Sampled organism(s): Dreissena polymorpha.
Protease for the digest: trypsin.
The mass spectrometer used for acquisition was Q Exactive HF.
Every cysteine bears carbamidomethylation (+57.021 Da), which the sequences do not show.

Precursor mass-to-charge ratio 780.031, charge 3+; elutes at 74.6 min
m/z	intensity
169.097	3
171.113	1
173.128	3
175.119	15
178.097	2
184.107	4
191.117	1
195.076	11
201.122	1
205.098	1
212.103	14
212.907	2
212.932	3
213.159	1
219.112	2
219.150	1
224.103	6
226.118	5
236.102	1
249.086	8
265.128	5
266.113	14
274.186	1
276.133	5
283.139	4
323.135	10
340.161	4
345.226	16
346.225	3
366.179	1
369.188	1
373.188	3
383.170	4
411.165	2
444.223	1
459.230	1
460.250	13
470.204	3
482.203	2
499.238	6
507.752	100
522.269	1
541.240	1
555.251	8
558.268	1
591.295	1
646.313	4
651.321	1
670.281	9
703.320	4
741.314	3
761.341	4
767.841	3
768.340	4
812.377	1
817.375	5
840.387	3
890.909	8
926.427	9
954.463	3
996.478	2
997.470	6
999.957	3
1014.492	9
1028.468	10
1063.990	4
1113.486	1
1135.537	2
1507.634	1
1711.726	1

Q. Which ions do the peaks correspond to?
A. 175.119 [y1 +R], 274.186 [y2 +V], 345.226 [y3 +A], 460.250 [y4 +D], 646.313 [y6 +AD], 761.341 [y7 +D], 1014.492 [y9 +PR], 507.752 [y9^2], 703.320 [y12^2 +FED], 767.841 [y13^2 +E], 817.375 [y14^2 +V], 890.909 [y15^2 +F], 926.427 [y16^2 +A], 999.957 [y17^2 +F], 1028.468 [y18^2 +G], 1063.990 [y19^2 +A], 212.103 [b2 +NP], 283.139 [b3 +A], 340.161 [b4 +G], 558.268 [b6 +FA], 996.478 [y9-18], 997.470 [y9-17], 499.238 [y9-17^2], 195.076 [b2-17], 265.128 [b3-18], 266.113 [b3-17], 323.135 [b4-17], 470.204 [b5-17], 541.240 [b6-17], 184.107 [a2], 169.097 [internal PA], 171.113 [internal AV], 191.117 [internal FA-28], 205.098 [internal GF], 219.112 [internal FA], 226.118 [internal PAG], 276.133 [internal AGF], 366.179 [internal FAF], 369.188 [internal DPR], 373.188 [internal PAGF], 444.223 [internal PAGFA], 555.251 [internal PRDAD], 591.295 [internal PAGFAF], 670.281 [internal PRDADD], 768.340 [y13^2 M+1]

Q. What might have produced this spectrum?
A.
1. NPAGFAFVEFEDPRDADDAVR - firm, 99%

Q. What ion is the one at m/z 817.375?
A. The signal at m/z 817.375 is annotated y14^2: the last 14 residues (VEFEDPRDADDAVR), charge 2+.

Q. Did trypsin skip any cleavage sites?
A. 1 missed, following R14.

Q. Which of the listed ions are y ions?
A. y1, y2, y3, y4, y6, y7, y9, y12, y13, y14, y15, y16, y17, y18 and y19.

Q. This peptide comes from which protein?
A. Uncharacterized protein (DPMN_012858, A0A9D4N7S5), residues 43 to 63.